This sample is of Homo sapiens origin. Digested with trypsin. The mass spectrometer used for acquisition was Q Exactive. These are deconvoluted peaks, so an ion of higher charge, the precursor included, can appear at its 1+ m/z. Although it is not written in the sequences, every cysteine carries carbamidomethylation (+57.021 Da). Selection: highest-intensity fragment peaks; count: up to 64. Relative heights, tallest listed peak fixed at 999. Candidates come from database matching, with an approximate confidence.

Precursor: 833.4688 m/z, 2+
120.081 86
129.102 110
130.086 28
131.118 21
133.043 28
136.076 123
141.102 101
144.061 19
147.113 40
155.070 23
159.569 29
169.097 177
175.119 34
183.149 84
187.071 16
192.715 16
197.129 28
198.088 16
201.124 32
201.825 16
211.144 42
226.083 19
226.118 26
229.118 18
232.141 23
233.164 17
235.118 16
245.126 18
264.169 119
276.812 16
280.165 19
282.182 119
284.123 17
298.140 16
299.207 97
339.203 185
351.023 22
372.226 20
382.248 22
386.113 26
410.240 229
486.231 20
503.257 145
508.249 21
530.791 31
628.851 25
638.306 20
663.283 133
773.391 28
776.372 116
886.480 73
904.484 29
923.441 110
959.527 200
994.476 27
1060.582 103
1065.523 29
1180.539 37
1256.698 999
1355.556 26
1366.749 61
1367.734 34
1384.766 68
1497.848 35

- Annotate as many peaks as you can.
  {"y(11)": 1256.698, "b(4)": 410.240, "y(8)": 959.527, "internal PLQ": 339.203, "b(2)": 169.097, "b(3)": 282.182, "b(3)-18": 264.169, "y(9)": 1060.582, "a(2)": 141.102, "imm F": 120.081, "internal PL-28": 183.149, "y(12)": 1384.766, "y(12)-18": 1366.749, "internal PL": 211.144, "y(13)": 1497.848, "y(12)-17": 1367.734, "y(1)": 175.119, "internal VT": 201.124, "y(9)^2": 530.791, "internal PV": 197.129, "internal QP": 226.118, "y(11)^2": 628.851, "y(2)": 232.141, "a(4)": 382.248, "y(4)": 508.249, "internal EG": 187.071}

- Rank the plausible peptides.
  APLQPVTPLQLFEGR, confident, 99%

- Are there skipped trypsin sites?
  Count: 0.

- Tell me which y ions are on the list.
  y1, y2, y4, y8, y9, y11, y12 and y13.

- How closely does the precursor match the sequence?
  Computed m/z 833.4698, giving -1.2 ppm error.

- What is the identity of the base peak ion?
  Ion: y(11). m/z: 1256.698. Corresponds to the last 11 residues (PVTPLQLFEGR), charge 1+.